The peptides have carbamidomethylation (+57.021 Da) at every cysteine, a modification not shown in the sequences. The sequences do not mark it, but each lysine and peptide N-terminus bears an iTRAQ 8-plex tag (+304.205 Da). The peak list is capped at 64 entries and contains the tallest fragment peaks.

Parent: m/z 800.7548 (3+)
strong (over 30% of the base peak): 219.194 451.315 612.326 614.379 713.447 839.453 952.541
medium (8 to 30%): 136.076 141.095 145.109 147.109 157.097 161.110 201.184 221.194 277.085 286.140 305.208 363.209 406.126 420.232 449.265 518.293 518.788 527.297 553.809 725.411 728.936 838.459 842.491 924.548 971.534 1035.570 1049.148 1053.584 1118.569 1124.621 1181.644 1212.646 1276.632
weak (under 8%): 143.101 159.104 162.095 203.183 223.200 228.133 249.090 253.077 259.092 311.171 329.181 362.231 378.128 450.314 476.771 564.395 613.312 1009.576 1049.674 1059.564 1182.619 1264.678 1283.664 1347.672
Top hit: GSYLNITAGTM[+15.9949]EEVYK
ID confidence: 0.99
Other possibilities: none
Molecular formula: C92[13C]14H170N24[15N]2O34S
Calculated monoisotopic mass: 2399.2504 Da
Protein: Ribulose bisphosphate carboxylase large chain (rbcL, Q9TK52)
Location: 241-256
Protein's organism: Phaeodactylum tricornutum
Observed mass: 2399.243 Da
Peak labels: 136.076 is Imm-Y, 228.133 is LN internal, 249.090 is TM[+15.9949] internal, 259.092 is EE internal, 277.085 is M[+15.9949]E internal, 311.171 is NIT-H2O internal, 329.181 is NIT internal, 362.231 is b1, 406.126 is M[+15.9949]EE internal, 449.265 is b2, 451.315 is y1, 612.326 is b3, 614.379 is y2, 713.447 is y3, 725.411 is b4, 839.453 is b5, 842.491 is y4, 924.548 is a6, 952.541 is b6, 971.534 is y5, 1035.570 is b7-H2O, 1053.584 is b7, 1118.569 is y6, 1124.621 is b8, 1181.644 is b9, 1264.678 is b10-H2O, 1276.632 is y8, 1347.672 is y9

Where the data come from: The sample material stems from Phaeodactylum tricornutum. Conditions of this sample: material: cells. Protease for the digest: trypsin. Spectrometer: LTQ Orbitrap Velos.